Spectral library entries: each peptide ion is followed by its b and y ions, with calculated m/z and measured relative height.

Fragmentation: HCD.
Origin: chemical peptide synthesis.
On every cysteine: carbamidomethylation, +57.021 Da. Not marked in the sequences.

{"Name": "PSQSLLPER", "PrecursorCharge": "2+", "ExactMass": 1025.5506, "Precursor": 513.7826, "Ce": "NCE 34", "data": [
  {"mz": 175.119, "intensity": 376, "annotation": "y1+"},
  {"mz": 185.092, "intensity": 280, "annotation": "b2+"},
  {"mz": 304.162, "intensity": 22, "annotation": "y2+"},
  {"mz": 313.151, "intensity": 144, "annotation": "b3+"},
  {"mz": 400.183, "intensity": 99, "annotation": "b4+"},
  {"mz": 401.214, "intensity": 640, "annotation": "y3+"},
  {"mz": 514.298, "intensity": 999, "annotation": "y4+"},
  {"mz": 626.351, "intensity": 38, "annotation": "b6+"},
  {"mz": 627.382, "intensity": 277, "annotation": "y5+"},
  {"mz": 714.414, "intensity": 724, "annotation": "y6+"},
  {"mz": 723.404, "intensity": 22, "annotation": "b7+"},
  {"mz": 842.473, "intensity": 461, "annotation": "y7+"},
  {"mz": 929.505, "intensity": 695, "annotation": "y8+"}
]}

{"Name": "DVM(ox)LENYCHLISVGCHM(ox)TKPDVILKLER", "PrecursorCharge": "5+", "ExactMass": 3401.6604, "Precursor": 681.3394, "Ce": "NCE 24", "data": [
  {"mz": 175.119, "intensity": 100, "annotation": "y1+"},
  {"mz": 215.103, "intensity": 810, "annotation": "b2+"},
  {"mz": 362.138, "intensity": 999, "annotation": "b3+"},
  {"mz": 417.246, "intensity": 67, "annotation": "y3+"},
  {"mz": 435.792, "intensity": 221, "annotation": "y7++"},
  {"mz": 475.222, "intensity": 121, "annotation": "b4+"},
  {"mz": 532.636, "intensity": 38, "annotation": "y13+++"},
  {"mz": 541.832, "intensity": 60, "annotation": "y9++"},
  {"mz": 545.341, "intensity": 85, "annotation": "y4+"},
  {"mz": 604.265, "intensity": 88, "annotation": "b5+"},
  {"mz": 604.987, "intensity": 89, "annotation": "y15+++"},
  {"mz": 638.010, "intensity": 43, "annotation": "y16+++"},
  {"mz": 658.425, "intensity": 49, "annotation": "y5+"},
  {"mz": 667.020, "intensity": 351, "annotation": "y17+++"},
  {"mz": 704.715, "intensity": 197, "annotation": "y18+++"},
  {"mz": 742.410, "intensity": 61, "annotation": "y19+++"},
  {"mz": 788.096, "intensity": 63, "annotation": "y20+++"},
  {"mz": 841.440, "intensity": 134, "annotation": "y21+++"},
  {"mz": 976.822, "intensity": 62, "annotation": "y24+++"},
  {"mz": 1000.027, "intensity": 61, "annotation": "y17++"}
]}

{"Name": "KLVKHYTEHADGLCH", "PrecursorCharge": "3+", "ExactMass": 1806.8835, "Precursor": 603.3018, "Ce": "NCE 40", "data": [
  {"mz": 156.077, "intensity": 999, "annotation": "y1+"},
  {"mz": 242.186, "intensity": 63, "annotation": "b2+"},
  {"mz": 301.124, "intensity": 151, "annotation": "y5++"},
  {"mz": 316.107, "intensity": 332, "annotation": "y2+"},
  {"mz": 341.255, "intensity": 97, "annotation": "b3+"},
  {"mz": 405.172, "intensity": 89, "annotation": "y7++"},
  {"mz": 429.191, "intensity": 14, "annotation": "y3+"},
  {"mz": 469.350, "intensity": 43, "annotation": "b4+"},
  {"mz": 486.213, "intensity": 164, "annotation": "y4+"},
  {"mz": 500.285, "intensity": 8, "annotation": "b8++"},
  {"mz": 520.217, "intensity": 19, "annotation": "y9++"},
  {"mz": 568.814, "intensity": 51, "annotation": "b9++"},
  {"mz": 601.240, "intensity": 132, "annotation": "y5+"},
  {"mz": 601.748, "intensity": 45, "annotation": "y10++"},
  {"mz": 604.333, "intensity": 30, "annotation": "b10++"},
  {"mz": 606.409, "intensity": 14, "annotation": "b5+"},
  {"mz": 661.846, "intensity": 19, "annotation": "b11++"},
  {"mz": 670.278, "intensity": 123, "annotation": "y11++"},
  {"mz": 672.277, "intensity": 167, "annotation": "y6+"},
  {"mz": 690.357, "intensity": 77, "annotation": "b12++"},
  {"mz": 734.325, "intensity": 44, "annotation": "y12++"},
  {"mz": 746.899, "intensity": 25, "annotation": "b13++"},
  {"mz": 769.472, "intensity": 10, "annotation": "b6+"},
  {"mz": 783.860, "intensity": 24, "annotation": "y13++"},
  {"mz": 809.336, "intensity": 83, "annotation": "y7+"},
  {"mz": 840.402, "intensity": 14, "annotation": "y14++"},
  {"mz": 870.520, "intensity": 7, "annotation": "b7+"},
  {"mz": 938.378, "intensity": 27, "annotation": "y8+"},
  {"mz": 999.562, "intensity": 31, "annotation": "b8+"},
  {"mz": 1039.426, "intensity": 71, "annotation": "y9+"},
  {"mz": 1136.621, "intensity": 8, "annotation": "b9+"},
  {"mz": 1202.490, "intensity": 52, "annotation": "y10+"},
  {"mz": 1339.548, "intensity": 9, "annotation": "y11+"}
]}

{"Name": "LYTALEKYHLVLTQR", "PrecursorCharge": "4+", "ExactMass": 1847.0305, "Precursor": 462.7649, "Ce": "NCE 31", "data": [
  {"mz": 175.119, "intensity": 207, "annotation": "y1+"},
  {"mz": 277.155, "intensity": 128, "annotation": "b2+"},
  {"mz": 303.178, "intensity": 73, "annotation": "y2+"},
  {"mz": 404.225, "intensity": 372, "annotation": "y3+"},
  {"mz": 433.764, "intensity": 119, "annotation": "y7++"},
  {"mz": 449.239, "intensity": 65, "annotation": "b4+"},
  {"mz": 467.273, "intensity": 89, "annotation": "y11+++"},
  {"mz": 490.952, "intensity": 181, "annotation": "y12+++"},
  {"mz": 515.296, "intensity": 85, "annotation": "y8++"},
  {"mz": 517.309, "intensity": 965, "annotation": "y4+"},
  {"mz": 524.635, "intensity": 438, "annotation": "y13+++"},
  {"mz": 560.295, "intensity": 146, "annotation": "b9++"},
  {"mz": 578.989, "intensity": 345, "annotation": "y14+++"},
  {"mz": 579.343, "intensity": 534, "annotation": "y9++"},
  {"mz": 616.378, "intensity": 653, "annotation": "y5+"},
  {"mz": 616.837, "intensity": 58, "annotation": "b10++"},
  {"mz": 643.864, "intensity": 392, "annotation": "y10++"},
  {"mz": 700.406, "intensity": 671, "annotation": "y11++"},
  {"mz": 729.462, "intensity": 259, "annotation": "y6+"},
  {"mz": 735.925, "intensity": 999, "annotation": "y12++"},
  {"mz": 786.449, "intensity": 431, "annotation": "y13++"},
  {"mz": 866.521, "intensity": 247, "annotation": "y7+"},
  {"mz": 1029.584, "intensity": 138, "annotation": "y8+"}
]}

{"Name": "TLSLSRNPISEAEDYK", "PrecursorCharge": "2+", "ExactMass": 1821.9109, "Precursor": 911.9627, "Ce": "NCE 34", "data": [
  {"mz": 147.113, "intensity": 641, "annotation": "y1+"},
  {"mz": 215.139, "intensity": 215, "annotation": "b2+"},
  {"mz": 310.176, "intensity": 906, "annotation": "y2+"},
  {"mz": 425.203, "intensity": 196, "annotation": "y3+"},
  {"mz": 554.246, "intensity": 159, "annotation": "y4+"},
  {"mz": 625.283, "intensity": 242, "annotation": "y5+"},
  {"mz": 772.431, "intensity": 185, "annotation": "b7+"},
  {"mz": 841.357, "intensity": 151, "annotation": "y7+"},
  {"mz": 861.439, "intensity": 126, "annotation": "y15++"},
  {"mz": 982.568, "intensity": 270, "annotation": "b9+"},
  {"mz": 1069.600, "intensity": 180, "annotation": "b10+"},
  {"mz": 1198.643, "intensity": 278, "annotation": "b11+"},
  {"mz": 1269.680, "intensity": 107, "annotation": "b12+"},
  {"mz": 1398.722, "intensity": 156, "annotation": "b13+"},
  {"mz": 1513.749, "intensity": 999, "annotation": "b14+"},
  {"mz": 1608.786, "intensity": 112, "annotation": "y14+"}
]}

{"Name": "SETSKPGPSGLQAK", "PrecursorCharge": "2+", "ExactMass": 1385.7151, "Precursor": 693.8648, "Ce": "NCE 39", "data": [
  {"mz": 147.113, "intensity": 150, "annotation": "y1+"},
  {"mz": 217.082, "intensity": 625, "annotation": "b2+"},
  {"mz": 218.150, "intensity": 167, "annotation": "y2+"},
  {"mz": 318.130, "intensity": 158, "annotation": "b3+"},
  {"mz": 346.208, "intensity": 117, "annotation": "y3+"},
  {"mz": 350.703, "intensity": 24, "annotation": "y7++"},
  {"mz": 405.162, "intensity": 23, "annotation": "b4+"},
  {"mz": 427.740, "intensity": 49, "annotation": "y9++"},
  {"mz": 459.293, "intensity": 56, "annotation": "y4+"},
  {"mz": 491.788, "intensity": 38, "annotation": "y10++"},
  {"mz": 516.314, "intensity": 102, "annotation": "y5+"},
  {"mz": 533.257, "intensity": 7, "annotation": "b5+"},
  {"mz": 535.304, "intensity": 13, "annotation": "y11++"},
  {"mz": 585.828, "intensity": 14, "annotation": "y12++"},
  {"mz": 603.346, "intensity": 50, "annotation": "y6+"},
  {"mz": 630.309, "intensity": 16, "annotation": "b6+"},
  {"mz": 700.399, "intensity": 243, "annotation": "y7+"},
  {"mz": 757.420, "intensity": 242, "annotation": "y8+"},
  {"mz": 854.473, "intensity": 999, "annotation": "y9+"},
  {"mz": 928.437, "intensity": 38, "annotation": "b10+"},
  {"mz": 982.568, "intensity": 45, "annotation": "y10+"},
  {"mz": 1041.521, "intensity": 26, "annotation": "b11+"},
  {"mz": 1069.600, "intensity": 29, "annotation": "y11+"},
  {"mz": 1169.580, "intensity": 7, "annotation": "b12+"},
  {"mz": 1170.648, "intensity": 27, "annotation": "y12+"}
]}

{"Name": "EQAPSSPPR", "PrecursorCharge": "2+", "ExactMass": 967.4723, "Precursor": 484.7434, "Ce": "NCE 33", "data": [
  {"mz": 175.119, "intensity": 123, "annotation": "y1+"},
  {"mz": 258.108, "intensity": 214, "annotation": "b2+"},
  {"mz": 320.674, "intensity": 402, "annotation": "y6++"},
  {"mz": 329.146, "intensity": 64, "annotation": "b3+"},
  {"mz": 356.193, "intensity": 66, "annotation": "y7++"},
  {"mz": 369.224, "intensity": 235, "annotation": "y3+"},
  {"mz": 456.257, "intensity": 131, "annotation": "y4+"},
  {"mz": 543.289, "intensity": 205, "annotation": "y5+"},
  {"mz": 640.341, "intensity": 999, "annotation": "y6+"},
  {"mz": 711.378, "intensity": 509, "annotation": "y7+"}
]}

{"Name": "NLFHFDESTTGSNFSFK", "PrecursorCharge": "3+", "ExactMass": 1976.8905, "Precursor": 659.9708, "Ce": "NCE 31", "data": [
  {"mz": 147.113, "intensity": 175, "annotation": "y1+"},
  {"mz": 228.134, "intensity": 239, "annotation": "b2+"},
  {"mz": 294.181, "intensity": 205, "annotation": "y2+"},
  {"mz": 365.182, "intensity": 13, "annotation": "y6++"},
  {"mz": 375.203, "intensity": 91, "annotation": "b3+"},
  {"mz": 381.213, "intensity": 289, "annotation": "y3+"},
  {"mz": 387.682, "intensity": 20, "annotation": "b6++"},
  {"mz": 393.693, "intensity": 10, "annotation": "y7++"},
  {"mz": 444.217, "intensity": 71, "annotation": "y8++"},
  {"mz": 452.203, "intensity": 57, "annotation": "b7++"},
  {"mz": 495.719, "intensity": 29, "annotation": "b8++"},
  {"mz": 512.262, "intensity": 168, "annotation": "b4+"},
  {"mz": 538.256, "intensity": 10, "annotation": "y10++"},
  {"mz": 642.325, "intensity": 203, "annotation": "y5+"},
  {"mz": 659.330, "intensity": 101, "annotation": "b5+"},
  {"mz": 729.357, "intensity": 312, "annotation": "y6+"},
  {"mz": 774.357, "intensity": 176, "annotation": "b6+"},
  {"mz": 786.378, "intensity": 999, "annotation": "y7+"},
  {"mz": 799.350, "intensity": 36, "annotation": "b14++"},
  {"mz": 875.889, "intensity": 24, "annotation": "y15++"},
  {"mz": 887.426, "intensity": 582, "annotation": "y8+"},
  {"mz": 903.400, "intensity": 307, "annotation": "b7+"},
  {"mz": 932.431, "intensity": 7, "annotation": "y16++"},
  {"mz": 988.473, "intensity": 101, "annotation": "y9+"},
  {"mz": 990.432, "intensity": 148, "annotation": "b8+"},
  {"mz": 1075.505, "intensity": 46, "annotation": "y10+"},
  {"mz": 1091.479, "intensity": 35, "annotation": "b9+"},
  {"mz": 1204.548, "intensity": 7, "annotation": "y11+"},
  {"mz": 1319.575, "intensity": 14, "annotation": "y12+"},
  {"mz": 1466.643, "intensity": 15, "annotation": "y13+"}
]}

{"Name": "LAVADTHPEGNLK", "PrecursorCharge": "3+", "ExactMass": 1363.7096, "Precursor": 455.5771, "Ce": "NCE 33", "data": [
  {"mz": 147.113, "intensity": 881, "annotation": "y1+"},
  {"mz": 185.128, "intensity": 736, "annotation": "b2+"},
  {"mz": 216.134, "intensity": 62, "annotation": "y4++"},
  {"mz": 260.197, "intensity": 174, "annotation": "y2+"},
  {"mz": 397.711, "intensity": 95, "annotation": "y7++"},
  {"mz": 431.261, "intensity": 90, "annotation": "y4+"},
  {"mz": 448.235, "intensity": 306, "annotation": "y8++"},
  {"mz": 496.246, "intensity": 234, "annotation": "b10++"},
  {"mz": 505.749, "intensity": 280, "annotation": "y9++"},
  {"mz": 541.267, "intensity": 819, "annotation": "y10++"},
  {"mz": 560.304, "intensity": 172, "annotation": "y5+"},
  {"mz": 590.801, "intensity": 814, "annotation": "y11++"},
  {"mz": 626.320, "intensity": 487, "annotation": "y12++"},
  {"mz": 657.357, "intensity": 999, "annotation": "y6+"},
  {"mz": 794.416, "intensity": 108, "annotation": "y7+"},
  {"mz": 895.463, "intensity": 101, "annotation": "y8+"},
  {"mz": 1081.527, "intensity": 170, "annotation": "y10+"}
]}